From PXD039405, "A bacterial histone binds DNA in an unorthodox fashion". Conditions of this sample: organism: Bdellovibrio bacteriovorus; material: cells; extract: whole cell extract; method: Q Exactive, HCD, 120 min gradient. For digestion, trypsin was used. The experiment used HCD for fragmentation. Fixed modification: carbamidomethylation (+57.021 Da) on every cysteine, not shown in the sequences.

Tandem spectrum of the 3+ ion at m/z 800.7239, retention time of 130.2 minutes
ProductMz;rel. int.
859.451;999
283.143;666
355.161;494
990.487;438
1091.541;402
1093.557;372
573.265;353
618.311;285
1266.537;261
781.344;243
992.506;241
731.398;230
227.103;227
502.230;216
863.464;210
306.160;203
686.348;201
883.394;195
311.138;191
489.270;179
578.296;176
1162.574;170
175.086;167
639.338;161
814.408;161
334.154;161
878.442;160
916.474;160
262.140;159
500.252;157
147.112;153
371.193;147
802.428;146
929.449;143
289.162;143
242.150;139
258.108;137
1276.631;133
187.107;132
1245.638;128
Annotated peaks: y1 +K = 147.112 | y2 +D = 262.140 | y4 +QV = 489.270 | y5 +E = 618.311 | y6 +I = 731.398 | y7 +A = 802.428 | y8 +G = 859.451 | y9 +M = 990.487 | y10 +T = 1091.541 | y11 +A = 1162.574 | y12 +N = 1276.631 | b2 +FY = 311.138 | b7 = 883.394 | a2 = 283.143 | int. PE = 227.103 | int. LQ = 242.150 | int. EQ = 258.108 | int. PEQ = 355.161 | int. IEQ = 371.193 | int. PEQF = 502.230 | int. PEQFA = 573.265 | int. PEQFAL = 686.348
Hits:
  FYPEQFALQNATMGAIEQVDK - 99%
Elemental formula: C108H162N26O34S | Theoretical neutral mass: 2399.1467 Da | Explained intensity: 65% | Bonds covered: 13 of 20 | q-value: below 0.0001 | From protein: Putative hemagglutinin/hemolysin-related protein (Bd0688, Q6MQ00) | Protein positions: 66-86 | Protein's organism: Bdellovibrio bacteriovorus | Observed mass: 2399.150 Da | Order taken from the database: F1-Y2, P3-A7, L8-Q9, Q18-V19